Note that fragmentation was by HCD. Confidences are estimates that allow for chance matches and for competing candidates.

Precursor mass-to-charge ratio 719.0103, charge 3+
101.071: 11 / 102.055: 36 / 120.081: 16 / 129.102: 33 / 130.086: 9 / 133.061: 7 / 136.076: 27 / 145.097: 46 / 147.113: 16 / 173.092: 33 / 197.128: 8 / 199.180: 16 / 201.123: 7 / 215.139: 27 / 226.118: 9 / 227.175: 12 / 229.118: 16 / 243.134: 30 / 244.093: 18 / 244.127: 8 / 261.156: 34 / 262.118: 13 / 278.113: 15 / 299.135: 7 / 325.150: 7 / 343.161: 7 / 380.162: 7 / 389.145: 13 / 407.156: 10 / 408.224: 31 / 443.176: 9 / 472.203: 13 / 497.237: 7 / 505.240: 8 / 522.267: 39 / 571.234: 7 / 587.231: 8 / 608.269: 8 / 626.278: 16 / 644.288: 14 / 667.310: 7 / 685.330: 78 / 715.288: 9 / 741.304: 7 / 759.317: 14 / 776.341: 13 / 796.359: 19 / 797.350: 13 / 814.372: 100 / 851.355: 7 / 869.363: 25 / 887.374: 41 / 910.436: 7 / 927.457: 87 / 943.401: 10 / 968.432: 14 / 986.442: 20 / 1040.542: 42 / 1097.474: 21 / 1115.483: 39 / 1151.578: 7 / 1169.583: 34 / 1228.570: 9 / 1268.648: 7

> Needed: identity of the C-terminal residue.
Lysine [K].

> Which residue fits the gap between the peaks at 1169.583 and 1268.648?
Peak-to-peak difference 99.065; matches valine (V), residue mass 99.068.

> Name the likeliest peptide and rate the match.
TASGPTEDQVEILEYNFNK, probability 99%

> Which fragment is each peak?
immonium Q = 101.071, immonium E = 102.055, immonium F = 120.081, y1-18 = 129.102, y1-17 = 130.086, immonium Y = 136.076, a2 = 145.097, y1 = 147.113, b2 = 173.092, internal-IL-28 = 199.180, internal-VE-28 = 201.123, internal-EI-28 = 215.139, internal-IL = 227.175, internal-VE = 229.118, internal-EI = 243.134, internal-DQ = 244.093, y2-17 = 244.127, y2 = 261.156, internal-NF = 262.118, internal-YN = 278.113, b4-18 = 299.135, internal-DQV = 343.161, internal-EYN-18 = 389.145, internal-EYN = 407.156, y3 = 408.224, internal-PTED = 443.176, internal-EDQV = 472.203, b6-18 = 497.237, y4-17 = 505.240, y4 = 522.267, internal-PTEDQ = 571.234, b7-18 = 626.278, b7 = 644.288, y5 = 685.330, b8-18 = 741.304, b8 = 759.317, y6-18 = 796.359, y6-17 = 797.350, y6 = 814.372, b9-18 = 869.363, b9 = 887.374, y7-17 = 910.436, y7 = 927.457, b10-18 = 968.432, b10 = 986.442, y8 = 1040.542, b11-18 = 1097.474, b11 = 1115.483, y9-18 = 1151.578, y9 = 1169.583, b12 = 1228.570, y10 = 1268.648

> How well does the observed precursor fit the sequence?
Theory gives m/z 719.0112; the error is then -1.2 ppm.

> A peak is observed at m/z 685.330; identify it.
At m/z 685.330: y5, corresponding to the last 5 residues (YNFNK), charge 1+.

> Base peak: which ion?
m/z 814.372 is y6: the last 6 residues (EYNFNK), charge 1+.